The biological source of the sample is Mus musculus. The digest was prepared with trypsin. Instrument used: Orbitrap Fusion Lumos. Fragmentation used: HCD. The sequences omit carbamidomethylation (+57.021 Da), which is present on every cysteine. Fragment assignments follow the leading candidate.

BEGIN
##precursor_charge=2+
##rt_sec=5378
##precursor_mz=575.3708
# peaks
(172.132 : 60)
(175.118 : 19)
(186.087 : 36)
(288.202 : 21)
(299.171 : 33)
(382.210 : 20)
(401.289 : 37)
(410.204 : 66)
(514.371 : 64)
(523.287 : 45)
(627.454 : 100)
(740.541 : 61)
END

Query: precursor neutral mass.
It comes to 1148.727 Da, via (m/z − 1.00728) × 2.

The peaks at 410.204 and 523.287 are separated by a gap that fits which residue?
Observed 113.083, residue mass 113.084, matched to leucine or isoleucine (L/I).

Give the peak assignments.
175.118 y1 +R, 288.202 y2 +L, 401.289 y3 +L, 514.371 y4 +L, 627.454 y5 +L, 740.541 y6 +L, 410.204 b4, 523.287 b5 +L, 382.210 a4, 186.087 int GQ, 299.171 int LGQ

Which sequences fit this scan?
[Gln->pyro-Glu]-QLGQLLLLLR [almost certain]